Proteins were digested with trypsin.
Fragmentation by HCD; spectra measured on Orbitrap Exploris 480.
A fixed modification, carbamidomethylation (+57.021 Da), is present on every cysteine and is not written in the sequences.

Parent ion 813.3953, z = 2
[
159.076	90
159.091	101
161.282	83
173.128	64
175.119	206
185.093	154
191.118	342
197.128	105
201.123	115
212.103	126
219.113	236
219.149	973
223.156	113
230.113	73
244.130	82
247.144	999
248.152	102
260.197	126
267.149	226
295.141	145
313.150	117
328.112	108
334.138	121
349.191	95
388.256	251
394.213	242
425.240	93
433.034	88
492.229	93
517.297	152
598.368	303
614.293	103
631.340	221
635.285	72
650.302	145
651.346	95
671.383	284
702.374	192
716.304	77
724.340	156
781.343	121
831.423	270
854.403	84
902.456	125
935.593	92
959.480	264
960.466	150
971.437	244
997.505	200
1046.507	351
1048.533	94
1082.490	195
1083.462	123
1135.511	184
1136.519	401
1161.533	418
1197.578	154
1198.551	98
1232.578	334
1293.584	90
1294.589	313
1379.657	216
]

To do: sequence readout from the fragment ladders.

The precursor, m/z 813.3953 with charge state 2+, has neutral mass 1624.776 Da.

y series, C-terminal residue first, counted from water plus a proton (19.018):
y2 260.197: +241.179 = tentatively K + L/I, order unknown
y(n) 388.256: +128.059 = tentatively Q, or A + G, order unknown
y(n) 517.297: +129.041 = E
y(n) 631.340: +114.043 = N
y(n) 702.374: +71.034 = A
y(n) 831.423: +129.049 = E
y(n) 902.456: +71.033 = A
y(n) 959.480: +57.024 = G
y(n) 1046.507: +87.027 = S
y(n) 1161.533: +115.026 = possibly D
y(n) 1232.578: +71.045 = A
y(n) 1379.657: +147.079 = F
MH+ minus the last y ion: 246.13 = tentatively F + V, order unknown

From the N-terminus, the b series, with one proton (1.007) as its origin:
b2 247.144: +246.137 = tentatively F + V, order unknown
b3 394.213: +147.069 = F

Combined: [gap 246.137]FA[gap 115.026]SGAEANE[gap 128.059][gap 241.179]. These steps give only the mass of each gap.

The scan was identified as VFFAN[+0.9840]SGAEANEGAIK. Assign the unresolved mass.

The gap of 246.137 is VF, calculated 246.137.
The gap of 115.026 is N[+0.9840], calculated 115.027.
The gap of 128.059 is GA, calculated 128.059.
The gap of 241.179 is IK, calculated 241.179.
The whole peptide comes to 1624.773 Da, against 1624.776 measured.

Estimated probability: 0.99
Peak identities:
191.118 FA-CO internal
219.113 FA internal
219.149 a2
247.144 b2
260.197 y2
334.138 FAN[+0.9840] internal
388.256 y4
394.213 b3
517.297 y5
631.340 y6
702.374 y7
831.423 y8
902.456 y9
959.480 y10
1046.507 y11
1161.533 y12
1232.578 y13
1379.657 y14